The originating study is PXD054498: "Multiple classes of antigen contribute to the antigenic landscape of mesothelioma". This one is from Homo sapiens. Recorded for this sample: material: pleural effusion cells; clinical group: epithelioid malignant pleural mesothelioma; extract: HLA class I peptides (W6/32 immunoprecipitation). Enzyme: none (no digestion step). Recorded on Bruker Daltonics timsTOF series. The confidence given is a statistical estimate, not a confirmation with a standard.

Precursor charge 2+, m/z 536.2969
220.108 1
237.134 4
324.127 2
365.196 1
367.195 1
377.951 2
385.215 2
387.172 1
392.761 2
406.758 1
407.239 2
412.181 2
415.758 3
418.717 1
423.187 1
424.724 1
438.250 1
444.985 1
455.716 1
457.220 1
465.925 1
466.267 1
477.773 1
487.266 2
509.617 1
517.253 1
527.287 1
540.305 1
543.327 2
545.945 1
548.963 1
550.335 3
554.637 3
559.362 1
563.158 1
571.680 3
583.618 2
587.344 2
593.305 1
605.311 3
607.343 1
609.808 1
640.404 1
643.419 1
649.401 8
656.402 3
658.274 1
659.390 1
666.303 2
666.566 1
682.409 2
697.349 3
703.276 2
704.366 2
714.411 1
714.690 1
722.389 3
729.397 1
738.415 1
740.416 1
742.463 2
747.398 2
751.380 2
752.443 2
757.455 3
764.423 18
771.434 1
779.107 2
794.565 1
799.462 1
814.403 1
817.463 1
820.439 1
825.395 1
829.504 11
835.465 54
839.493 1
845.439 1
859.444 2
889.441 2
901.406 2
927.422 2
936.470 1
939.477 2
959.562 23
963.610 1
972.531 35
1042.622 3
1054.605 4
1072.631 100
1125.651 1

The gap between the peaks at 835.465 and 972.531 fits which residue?
The separation is 137.066, consistent with histidine (H) at residue mass 137.059.

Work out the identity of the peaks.
mz,ion
550.335,y4
649.401,y5
764.423,y6
835.465,y7
972.531,y8
237.134,b2
747.398,y6-17
817.463,y7-18
527.287,parent-18(2+)
324.127,int(HAD)

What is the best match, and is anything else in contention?
1. VHADVYRVL | very strong, 99%

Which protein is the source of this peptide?
Condensin complex subunit 2 (NCAPH, Q15003), residues 172 to 180.